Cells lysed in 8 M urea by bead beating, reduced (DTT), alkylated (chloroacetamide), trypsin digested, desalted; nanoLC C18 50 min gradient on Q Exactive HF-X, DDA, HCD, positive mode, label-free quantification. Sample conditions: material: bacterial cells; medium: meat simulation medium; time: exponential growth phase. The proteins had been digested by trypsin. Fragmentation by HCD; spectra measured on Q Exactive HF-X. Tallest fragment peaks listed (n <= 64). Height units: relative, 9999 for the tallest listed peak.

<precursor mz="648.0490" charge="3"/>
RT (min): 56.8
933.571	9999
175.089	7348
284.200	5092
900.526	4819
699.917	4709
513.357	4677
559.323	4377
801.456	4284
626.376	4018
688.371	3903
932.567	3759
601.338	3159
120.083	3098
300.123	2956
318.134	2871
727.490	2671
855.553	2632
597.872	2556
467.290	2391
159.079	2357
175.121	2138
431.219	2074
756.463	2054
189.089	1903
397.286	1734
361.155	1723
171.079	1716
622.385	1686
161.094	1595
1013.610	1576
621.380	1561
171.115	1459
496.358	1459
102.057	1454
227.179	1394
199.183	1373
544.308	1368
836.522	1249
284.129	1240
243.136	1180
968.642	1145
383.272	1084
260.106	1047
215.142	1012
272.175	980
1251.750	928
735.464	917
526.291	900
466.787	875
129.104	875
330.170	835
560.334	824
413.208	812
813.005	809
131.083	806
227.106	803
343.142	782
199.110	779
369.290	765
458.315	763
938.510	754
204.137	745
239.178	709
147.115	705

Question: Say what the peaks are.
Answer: immonium E 102.057, immonium F 120.083, a2 161.094, b2-H2O 171.079, y1 175.121, b2 189.089, internal GPE 284.129, b3-H2O 300.123, b3 318.134, internal SEL 330.170, b4-H2O 413.208, b4 431.219, y4 513.357, b5-H2O 526.291, b5 544.308, y10^2 597.872, y11^2 626.376, y12^2 699.917, y6 727.490, y13^2 756.463, y14^2 813.005, y7 855.553, y8 968.642, y11 1251.750

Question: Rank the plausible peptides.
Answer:
#1 TSELLFGPELQTIPLKR | 0.99
Another precursor seems to contribute: GLLIVLSGPSGVGK/2 at m/z 648.91, with y1 147.115, b2 171.115, y2 204.137, b3 284.200, b4 397.286, b5 496.358, y7 601.338, y8 688.371, y9 801.456, y10 900.526, y11 1013.610